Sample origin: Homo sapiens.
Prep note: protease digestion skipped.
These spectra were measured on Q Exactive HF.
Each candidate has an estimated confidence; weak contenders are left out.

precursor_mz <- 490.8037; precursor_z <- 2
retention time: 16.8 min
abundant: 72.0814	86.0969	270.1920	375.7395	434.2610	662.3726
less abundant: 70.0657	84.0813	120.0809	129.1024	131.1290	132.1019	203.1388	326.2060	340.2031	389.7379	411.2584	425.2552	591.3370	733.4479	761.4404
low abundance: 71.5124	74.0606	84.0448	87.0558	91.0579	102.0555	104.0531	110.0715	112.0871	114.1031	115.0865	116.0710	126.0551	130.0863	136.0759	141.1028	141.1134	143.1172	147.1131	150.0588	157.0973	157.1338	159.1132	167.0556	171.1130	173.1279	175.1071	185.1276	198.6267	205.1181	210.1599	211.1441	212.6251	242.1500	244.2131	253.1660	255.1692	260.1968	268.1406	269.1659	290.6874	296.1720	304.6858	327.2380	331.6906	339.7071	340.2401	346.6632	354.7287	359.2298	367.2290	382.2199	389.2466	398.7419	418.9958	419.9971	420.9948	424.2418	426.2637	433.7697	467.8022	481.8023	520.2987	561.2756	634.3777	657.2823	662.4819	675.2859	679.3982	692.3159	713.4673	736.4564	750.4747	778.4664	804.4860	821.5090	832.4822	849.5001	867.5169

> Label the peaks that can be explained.
132.1019: y1 +L
203.1388: y2 +A
713.4673: y7
268.1406: b2 +(-17.03)-QR
424.2418: b3 +R
269.1659: b4++ +L
304.6858: b5++ +A
679.3982: b6 +A
340.2031: b6++
778.4664: b7 +V
389.7379: b7++
849.5001: b8 +A
425.2552: b8++
185.1276: y2-H2O
520.2987: b4-NH3
591.3370: b5-NH3
296.1720: b5-NH3++
662.3726: b6-NH3
331.6906: b6-NH3++
761.4404: b7-NH3
832.4822: b8-NH3
84.0448: a1
750.4747: a7
821.5090: a8
481.8023: prec-H2O++
143.1172: internal AV-CO
171.1130: internal AV
242.1500: internal AAV
270.1920: internal RL
72.0814: imm. V
86.0969: imm. L/I
112.0871: imm. R-NH3

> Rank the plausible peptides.
(-17.03)-QRRLAAVAL [0.99]

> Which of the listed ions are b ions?
b2, b3, b4, b5, b6, b7 and b8.

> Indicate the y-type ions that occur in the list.
y1, y2 and y7.

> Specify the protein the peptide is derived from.
Ras GTPase-activating-like protein IQGAP1 (IQGAP1, P46940), residues 386 to 394.

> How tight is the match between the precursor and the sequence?
Since the calculated m/z is 490.8036, the error works out to +0.2 ppm.